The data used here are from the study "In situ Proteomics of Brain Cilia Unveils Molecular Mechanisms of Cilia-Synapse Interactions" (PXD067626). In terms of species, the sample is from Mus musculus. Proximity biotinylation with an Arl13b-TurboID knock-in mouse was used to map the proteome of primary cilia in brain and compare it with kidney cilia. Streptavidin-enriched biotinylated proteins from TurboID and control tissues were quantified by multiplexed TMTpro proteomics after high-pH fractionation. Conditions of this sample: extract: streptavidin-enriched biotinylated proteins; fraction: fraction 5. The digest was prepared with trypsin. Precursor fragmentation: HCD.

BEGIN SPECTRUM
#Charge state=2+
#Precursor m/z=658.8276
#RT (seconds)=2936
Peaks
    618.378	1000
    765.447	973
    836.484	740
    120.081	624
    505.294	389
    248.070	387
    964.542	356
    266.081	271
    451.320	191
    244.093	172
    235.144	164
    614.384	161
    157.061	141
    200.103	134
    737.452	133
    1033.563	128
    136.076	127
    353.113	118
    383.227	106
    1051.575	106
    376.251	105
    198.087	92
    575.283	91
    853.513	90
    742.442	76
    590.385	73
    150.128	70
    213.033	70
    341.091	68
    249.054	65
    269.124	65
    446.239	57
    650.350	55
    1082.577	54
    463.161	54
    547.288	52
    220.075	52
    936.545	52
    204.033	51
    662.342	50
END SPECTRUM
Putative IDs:
1) [TMTpro]-AELFAQSC[Carbamidomethyl]S (near certain, 99%)
Modifications: a TMTpro tag on the N-terminus and carbamidomethylation on C8
Theoretical neutral mass: 1315.6403 Da
From protein: Spectrin beta chain (Sptbn2, Q68FG2)
Location: 1385-1393
Species: Mus musculus
Specificity: one end was not made by the enzyme
Order taken from the database: C8-S9
Identified fragments: 120.081 -> imm F; 200.103 -> int. AQ; 248.070 -> y2-H2O; 266.081 -> y2; 353.113 -> y3; 376.251 -> b1; 463.161 -> y4-H2O; 505.294 -> b2; 590.385 -> a3; 618.378 -> b3; 737.452 -> a4; 765.447 -> b4; 836.484 -> b5; 936.545 -> a6; 964.542 -> b6; 1033.563 -> b7-H2O; 1051.575 -> b7